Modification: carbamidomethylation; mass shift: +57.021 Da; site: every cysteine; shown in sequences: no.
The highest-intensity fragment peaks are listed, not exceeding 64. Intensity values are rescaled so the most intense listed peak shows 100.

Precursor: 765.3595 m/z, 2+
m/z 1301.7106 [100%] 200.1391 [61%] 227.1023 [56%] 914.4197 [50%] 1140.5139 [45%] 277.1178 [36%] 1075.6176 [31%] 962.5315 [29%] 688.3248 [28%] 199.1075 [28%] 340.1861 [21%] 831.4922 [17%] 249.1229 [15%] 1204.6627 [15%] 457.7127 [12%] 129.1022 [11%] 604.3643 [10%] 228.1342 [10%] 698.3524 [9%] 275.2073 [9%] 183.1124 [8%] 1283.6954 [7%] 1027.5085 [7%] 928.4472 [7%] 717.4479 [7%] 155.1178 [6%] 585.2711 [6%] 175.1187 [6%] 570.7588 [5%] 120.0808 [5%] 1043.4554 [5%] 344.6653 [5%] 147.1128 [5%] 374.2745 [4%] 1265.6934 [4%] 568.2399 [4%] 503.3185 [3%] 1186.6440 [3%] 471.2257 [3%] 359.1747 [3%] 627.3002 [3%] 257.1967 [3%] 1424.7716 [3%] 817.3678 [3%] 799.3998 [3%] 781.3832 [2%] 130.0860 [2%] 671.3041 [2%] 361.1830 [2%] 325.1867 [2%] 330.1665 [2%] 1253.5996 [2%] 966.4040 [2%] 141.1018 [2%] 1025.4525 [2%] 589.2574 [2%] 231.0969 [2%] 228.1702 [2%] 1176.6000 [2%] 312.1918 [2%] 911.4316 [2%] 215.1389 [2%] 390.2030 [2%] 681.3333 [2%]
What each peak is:
ion	m/z
y1 +R	175.1187
y3 +AD	361.1830
y6 +PTE	688.3248
y6++	344.6653
y7 +E	817.3678
y8 +P	914.4197
y8++	457.7127
y9 +E	1043.4554
y10 +P	1140.5139
y10++	570.7588
y11 +I	1253.5996
y11++	627.3002
b2 +FE	277.1178
b3 +I	390.2030
y6-NH3	671.3041
y9-H2O	1025.4525
a2	249.1229
int EIP	340.1861
Imm-F	120.0808
Candidates: {"FEIPEPEPTEADR": "99%"}
Calculated monoisotopic mass: 1528.7046 Da
Error: -0.1 ppm

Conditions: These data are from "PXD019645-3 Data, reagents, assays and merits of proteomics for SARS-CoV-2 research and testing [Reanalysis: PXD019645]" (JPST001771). The study provides deep proteomes of cell line models used in SARS-CoV-2 research (Calu-3, Caco-2, ACE2-transfected A549, Vero E6) and follows proteome changes upon SARS-CoV-2 infection of Vero E6 cells. It also builds spectral libraries for DIA and PRM assays of viral proteins. Sample details: material: cells. Proteolysis was carried out with trypsin. Instrument = Orbitrap Fusion Lumos.